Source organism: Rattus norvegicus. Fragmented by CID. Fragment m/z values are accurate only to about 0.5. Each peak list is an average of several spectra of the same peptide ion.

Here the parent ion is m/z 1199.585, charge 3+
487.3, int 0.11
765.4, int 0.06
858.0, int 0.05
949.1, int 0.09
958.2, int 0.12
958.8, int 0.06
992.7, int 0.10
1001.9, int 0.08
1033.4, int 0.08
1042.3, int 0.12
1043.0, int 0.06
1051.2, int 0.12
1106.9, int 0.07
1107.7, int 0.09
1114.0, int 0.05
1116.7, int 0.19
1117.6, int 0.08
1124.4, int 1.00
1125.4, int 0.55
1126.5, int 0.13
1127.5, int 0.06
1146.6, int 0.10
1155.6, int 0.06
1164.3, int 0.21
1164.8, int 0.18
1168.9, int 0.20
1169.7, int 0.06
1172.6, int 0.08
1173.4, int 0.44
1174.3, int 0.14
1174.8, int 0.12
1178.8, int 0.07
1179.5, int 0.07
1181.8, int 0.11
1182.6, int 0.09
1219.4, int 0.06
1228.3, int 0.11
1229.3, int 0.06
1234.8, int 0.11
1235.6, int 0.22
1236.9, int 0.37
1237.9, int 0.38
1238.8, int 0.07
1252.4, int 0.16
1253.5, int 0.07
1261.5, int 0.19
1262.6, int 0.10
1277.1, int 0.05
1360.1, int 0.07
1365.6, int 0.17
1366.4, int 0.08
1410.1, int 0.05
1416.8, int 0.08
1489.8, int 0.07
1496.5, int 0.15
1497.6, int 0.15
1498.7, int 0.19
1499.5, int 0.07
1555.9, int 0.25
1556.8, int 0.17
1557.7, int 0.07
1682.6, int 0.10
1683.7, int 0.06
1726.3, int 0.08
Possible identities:
  YC[+57.0215]VRPNSGVIDPGSIVTVSVMLQPFDYDPNEK	probable
Matched intensity: 65%
From protein: Vesicle-associated membrane protein-associated protein A (Vapa, Q9Z270)
Residues: 59-90
Organism: Rattus norvegicus
Order not fixed by the main ion series: Y1-V9, P12-V16, T17-V18, S19-V20, P24-D26, P29-K32
Assignments: y4 487.3, y6 765.4, y9 1124.4, y10 1252.4, y11 1365.6, y12 1496.5, y14 1682.6, y21++ 1168.9, b9 1033.4, b10 1146.6, b11 1261.5, b16++ 858.0, b18++ 958.2, b20++ 1051.2, b21++ 1116.7, b22++ 1173.4, b23++ 1236.9, b26++ 1416.8, b27++ 1498.7, b28++ 1555.9, b18-H2O++ 949.1, b19-H2O++ 992.7, b21-H2O++ 1107.7, b22-H2O++ 1164.3, b23-H2O++ 1228.3, b20-H2O++ or b20-NH3++ 1042.3, y9 iso1 1125.4, y10 iso1 1253.5, b11 iso1 1262.6, y11 iso1 1366.4, y12 iso1 1497.6, y14 iso1 1683.7